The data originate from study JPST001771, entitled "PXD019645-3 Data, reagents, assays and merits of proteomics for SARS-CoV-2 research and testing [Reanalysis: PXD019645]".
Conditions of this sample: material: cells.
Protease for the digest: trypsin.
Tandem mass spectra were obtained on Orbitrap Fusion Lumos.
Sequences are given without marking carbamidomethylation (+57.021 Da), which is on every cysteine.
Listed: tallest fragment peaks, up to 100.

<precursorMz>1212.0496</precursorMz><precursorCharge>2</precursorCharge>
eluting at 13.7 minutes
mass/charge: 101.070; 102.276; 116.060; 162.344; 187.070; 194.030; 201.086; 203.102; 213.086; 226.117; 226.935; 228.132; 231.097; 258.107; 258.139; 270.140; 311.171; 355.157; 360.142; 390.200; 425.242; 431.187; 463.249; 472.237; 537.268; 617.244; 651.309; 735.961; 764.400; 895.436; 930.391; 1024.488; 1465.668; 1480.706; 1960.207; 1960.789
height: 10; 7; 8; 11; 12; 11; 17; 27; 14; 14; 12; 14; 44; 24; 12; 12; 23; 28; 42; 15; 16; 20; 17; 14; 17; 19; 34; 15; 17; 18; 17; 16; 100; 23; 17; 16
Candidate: TEEAEGILDPQESEMLNFNEK - 99%
Elemental formula: C102H159N25O41S
Monoisotopic mass: 2422.0846 Da
Precursor error: +0.0 ppm
Matched intensity: 55%
Observed mass: 2422.085 Da
Fragment assignments:
101.07: imm(Q)
201.09: internal EA
203.10: a2
213.09: b2-H2O
226.12: internal PQ
231.10: b2
360.14: b3
390.20: y3
537.27: y4
617.24: b6
651.31: y5
764.40: y6
895.44: y7
1024.49: y8
1465.67: y12